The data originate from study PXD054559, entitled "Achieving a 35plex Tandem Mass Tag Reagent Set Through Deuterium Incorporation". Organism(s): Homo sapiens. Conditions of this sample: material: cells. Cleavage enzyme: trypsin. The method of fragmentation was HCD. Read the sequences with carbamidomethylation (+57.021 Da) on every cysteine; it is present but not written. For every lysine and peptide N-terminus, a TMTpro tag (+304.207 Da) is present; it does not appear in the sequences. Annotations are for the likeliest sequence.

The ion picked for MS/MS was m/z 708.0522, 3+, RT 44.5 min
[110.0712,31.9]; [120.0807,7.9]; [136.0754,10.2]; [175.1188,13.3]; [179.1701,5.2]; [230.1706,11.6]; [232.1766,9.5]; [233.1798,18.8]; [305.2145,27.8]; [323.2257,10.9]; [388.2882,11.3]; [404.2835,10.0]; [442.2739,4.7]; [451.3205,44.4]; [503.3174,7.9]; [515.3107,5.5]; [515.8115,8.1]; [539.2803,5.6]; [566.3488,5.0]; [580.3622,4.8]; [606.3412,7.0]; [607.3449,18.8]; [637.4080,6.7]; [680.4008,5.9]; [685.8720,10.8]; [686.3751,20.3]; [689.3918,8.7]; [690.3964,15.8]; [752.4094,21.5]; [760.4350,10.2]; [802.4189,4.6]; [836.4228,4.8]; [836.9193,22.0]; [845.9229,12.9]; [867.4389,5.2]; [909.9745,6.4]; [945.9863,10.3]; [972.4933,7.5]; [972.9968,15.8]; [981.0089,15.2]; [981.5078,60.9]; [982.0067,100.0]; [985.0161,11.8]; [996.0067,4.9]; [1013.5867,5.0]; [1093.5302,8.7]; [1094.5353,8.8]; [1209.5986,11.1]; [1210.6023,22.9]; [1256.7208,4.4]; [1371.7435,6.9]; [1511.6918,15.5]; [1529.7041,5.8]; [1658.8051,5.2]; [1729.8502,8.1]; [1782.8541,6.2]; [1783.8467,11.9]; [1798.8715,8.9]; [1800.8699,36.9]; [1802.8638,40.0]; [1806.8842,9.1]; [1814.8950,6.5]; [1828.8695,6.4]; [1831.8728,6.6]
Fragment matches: 305.2145 whole tag; 451.3205 y1; 503.3174 b2; 515.3107 b6 2+; 566.3488 y2; 685.8720 b9 2+; 689.3918 b3; 752.4094 y4; 760.4350 b4; 836.4228 b12 2+; 867.4389 y5; 1093.5302 y7; 1094.5353 y7 iso1
Peptide: PTWALRPEDGEDK
Assignment confidence: highly likely, 90%
Competing matches: n/a
Calculated mass: 2121.1352 Da; Error: -0.2 ppm; Intensity explained: 19%; Protein's organism: Homo sapiens; Precursor neutral mass: 2121.135 Da; Stretches of unproven order: P1-T2, L5-R6, P7-E8, G10-E11